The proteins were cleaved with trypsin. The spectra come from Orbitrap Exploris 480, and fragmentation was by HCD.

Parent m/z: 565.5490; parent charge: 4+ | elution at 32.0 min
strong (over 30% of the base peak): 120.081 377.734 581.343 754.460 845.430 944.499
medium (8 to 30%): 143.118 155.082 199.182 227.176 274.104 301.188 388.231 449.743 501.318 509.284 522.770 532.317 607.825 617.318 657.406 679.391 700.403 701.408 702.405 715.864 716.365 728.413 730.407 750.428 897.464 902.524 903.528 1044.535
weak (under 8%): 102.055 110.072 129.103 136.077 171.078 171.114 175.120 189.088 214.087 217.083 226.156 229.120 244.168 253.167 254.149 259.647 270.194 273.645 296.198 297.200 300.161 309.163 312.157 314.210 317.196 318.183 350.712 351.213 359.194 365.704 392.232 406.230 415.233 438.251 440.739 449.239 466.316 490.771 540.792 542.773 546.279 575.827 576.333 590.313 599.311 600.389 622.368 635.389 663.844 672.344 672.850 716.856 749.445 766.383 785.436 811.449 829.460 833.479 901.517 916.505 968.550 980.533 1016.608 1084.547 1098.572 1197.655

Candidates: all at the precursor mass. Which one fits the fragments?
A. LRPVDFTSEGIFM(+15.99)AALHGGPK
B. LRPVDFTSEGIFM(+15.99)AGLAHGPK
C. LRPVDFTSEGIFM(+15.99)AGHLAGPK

B fits best.

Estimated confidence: 99%
Ion assignments:
m/z 102.055: imm(E)
m/z 110.072: imm(H)
m/z 120.081: imm(F)
m/z 129.103: y_1-H2O
m/z 175.120: b_3-H2O^2+
m/z 226.156: y_2-H2O
m/z 244.168: y_2
m/z 253.167: b_2-NH3
m/z 270.194: b_2
m/z 274.104: int(SEG)
m/z 301.188: y_3
m/z 312.157: int(PVD)
m/z 318.183: int(GIF)
m/z 406.230: b_7-H2O^2+
m/z 415.233: b_7^2+
m/z 438.251: y_4
m/z 449.239: y_9^2+
m/z 449.743: b_8-H2O^2+
m/z 466.316: b_4
m/z 490.771: y_10-CH4SO^2+
m/z 509.284: y_5
m/z 522.770: y_10^2+
m/z 542.773: b_10-H2O^2+
m/z 575.827: y_12-CH4SO^2+
m/z 576.333: y_12-CH4SO^2+ isotope
m/z 581.343: b_5
m/z 599.311: b_11-H2O^2+
m/z 607.825: y_12^2+
m/z 622.368: y_6
m/z 672.344: y_13^2+
m/z 672.850: b_12-H2O^2+
m/z 679.391: y_7
m/z 715.864: y_14^2+
m/z 716.365: y_14^2+ isotope
m/z 728.413: b_6
m/z 750.428: y_8
m/z 766.383: y_15^2+
m/z 811.449: b_7-H2O
m/z 829.460: b_7
m/z 897.464: y_9
m/z 916.505: b_8
m/z 980.533: y_10-CH4SO
m/z 1044.535: y_10
m/z 1084.547: b_10-H2O